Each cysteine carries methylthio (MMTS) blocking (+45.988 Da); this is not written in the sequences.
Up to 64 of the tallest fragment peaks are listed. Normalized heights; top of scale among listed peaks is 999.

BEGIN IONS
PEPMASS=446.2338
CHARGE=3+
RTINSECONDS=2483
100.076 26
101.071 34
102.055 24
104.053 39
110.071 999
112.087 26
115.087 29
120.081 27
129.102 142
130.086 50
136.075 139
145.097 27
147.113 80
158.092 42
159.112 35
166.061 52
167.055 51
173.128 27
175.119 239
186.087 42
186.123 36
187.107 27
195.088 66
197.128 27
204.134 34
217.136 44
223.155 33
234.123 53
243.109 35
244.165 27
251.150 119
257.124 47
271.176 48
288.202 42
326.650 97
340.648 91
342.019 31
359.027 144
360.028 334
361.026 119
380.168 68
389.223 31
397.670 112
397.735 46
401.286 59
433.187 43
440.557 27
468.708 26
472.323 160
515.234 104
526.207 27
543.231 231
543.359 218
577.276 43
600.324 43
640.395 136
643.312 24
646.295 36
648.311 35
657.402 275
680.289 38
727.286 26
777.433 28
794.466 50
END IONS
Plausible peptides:
#1 HGQGYHNAAILR (99%)
Molecular formula: C58H89N21O16
Calculated monoisotopic mass: 1335.6796 Da
Explained intensity: 62%
Backbone bonds with an ion: 9 of 11
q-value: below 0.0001
Protein match: Probable phosphoglycerate mutase PMU1 (PMU1, P36069)
Residues: 61-72
Protein's organism: Saccharomyces cerevisiae
Measured neutral mass: 1335.680 Da
Residues whose order the peaks leave open: H1-G2, Q3-G4
Annotated peaks: imm Q 101.071 | imm H 110.071 | imm R-NH3 112.087 | imm Y 136.075 | y1-NH3+ 158.092 | y1+ 175.119 | int(GQ) 186.087 | b2+ 195.088 | int(GQG) 243.109 | int(NAA) 257.124 | y2-NH3+ 271.176 | y2+ 288.202 | b6++ 340.648 | b4+ 380.168 | y7-NH3++ 389.223 | b7++ 397.670 | y7++ 397.735 | y3+ 401.286 | b8++ 433.187 | parent-NH3+++ 440.557 | b9++ 468.708 | y4+ 472.323 | a5+ 515.234 | b5-NH3+ 526.207 | b5+ 543.231 | y5+ 543.359 | y6+ 657.402 | b6+ 680.289 | y7-NH3+ 777.433 | y7+ 794.466

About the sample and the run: Biological source: Saccharomyces cerevisiae. Yeast grown in YPD to mid-log phase and lysed by cryogrinding with NEM. Lysate was native or urea-denatured, then pulled down with OtUBD or control resin and eluted with glycine pH 2.5. Proteins were MMTS-alkylated, trypsin-digested and analysed by LC-MS/MS on a Q Exactive. Sample conditions: material: whole cell lysate, affinity pulldown eluate; medium: YPD; time: mid-exponential phase. Protease: trypsin. MS instrument: Q Exactive.